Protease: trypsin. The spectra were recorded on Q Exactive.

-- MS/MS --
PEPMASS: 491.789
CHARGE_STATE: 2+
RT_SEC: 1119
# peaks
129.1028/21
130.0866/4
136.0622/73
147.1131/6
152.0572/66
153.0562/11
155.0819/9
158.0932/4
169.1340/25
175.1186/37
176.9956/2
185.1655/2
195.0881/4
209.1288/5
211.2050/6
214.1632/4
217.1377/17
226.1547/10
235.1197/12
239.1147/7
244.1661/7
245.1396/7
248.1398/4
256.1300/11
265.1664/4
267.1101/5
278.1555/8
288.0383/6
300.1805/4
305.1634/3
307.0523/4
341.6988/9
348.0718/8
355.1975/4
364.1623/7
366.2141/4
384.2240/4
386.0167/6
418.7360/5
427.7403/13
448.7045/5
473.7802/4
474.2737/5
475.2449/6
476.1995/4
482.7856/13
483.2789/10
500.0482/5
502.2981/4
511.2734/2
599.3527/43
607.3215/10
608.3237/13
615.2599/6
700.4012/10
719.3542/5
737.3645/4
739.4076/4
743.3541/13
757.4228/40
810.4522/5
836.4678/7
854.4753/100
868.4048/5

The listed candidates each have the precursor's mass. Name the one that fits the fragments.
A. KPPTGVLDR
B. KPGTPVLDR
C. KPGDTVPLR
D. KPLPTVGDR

Candidate B, KPGTPVLDR.

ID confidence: 99%
Fragment ions: [(155.0819, "internal PG"), (158.0932, "y1-NH3"), (175.1186, "y1"), (209.1288, "b2-NH3"), (226.1547, "b2"), (256.1300, "internal PGT"), (265.1664, "b3-H2O"), (300.1805, "y5++"), (341.6988, "y6-H2O++"), (355.1975, "internal GTPV"), (366.2141, "b4-H2O"), (384.2240, "b4"), (418.7360, "y8-H2O++"), (427.7403, "y8++"), (482.7856, "p-H2O++"), (483.2789, "p-NH3++"), (502.2981, "y4"), (599.3527, "y5"), (700.4012, "y6"), (739.4076, "y7-H2O"), (757.4228, "y7"), (836.4678, "y8-H2O"), (854.4753, "y8")]